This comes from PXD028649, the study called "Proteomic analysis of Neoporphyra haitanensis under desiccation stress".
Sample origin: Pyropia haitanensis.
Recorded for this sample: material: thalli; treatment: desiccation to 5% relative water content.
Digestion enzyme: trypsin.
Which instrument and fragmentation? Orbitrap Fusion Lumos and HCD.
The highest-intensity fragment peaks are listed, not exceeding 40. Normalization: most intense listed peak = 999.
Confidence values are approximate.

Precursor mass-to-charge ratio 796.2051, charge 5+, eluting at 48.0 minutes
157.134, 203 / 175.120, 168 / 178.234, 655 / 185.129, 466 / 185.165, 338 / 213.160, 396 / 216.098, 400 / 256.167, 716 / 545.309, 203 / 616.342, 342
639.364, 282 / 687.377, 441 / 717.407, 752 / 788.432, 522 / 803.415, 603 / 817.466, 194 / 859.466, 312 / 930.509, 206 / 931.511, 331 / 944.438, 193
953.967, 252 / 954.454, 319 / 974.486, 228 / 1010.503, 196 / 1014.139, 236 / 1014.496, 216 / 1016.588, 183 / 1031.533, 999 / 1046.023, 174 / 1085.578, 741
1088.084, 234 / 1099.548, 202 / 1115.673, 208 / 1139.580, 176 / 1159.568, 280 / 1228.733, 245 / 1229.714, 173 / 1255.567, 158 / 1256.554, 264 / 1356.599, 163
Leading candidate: LAALSQVGVVYVM[+15.9949]THDSVALGEDGPTHQPIEHLASYR
Estimated confidence: 60%
Alternative assignments: none of these - 40%
Measured neutral mass: 3975.989 Da
Assignments:
1085.578	y9
256.167	b3
803.415	y14^2+
185.129	b2
953.967	y17^2+
157.134	a2
1010.503	y18^2+
1046.023	y19^2+
175.120	y1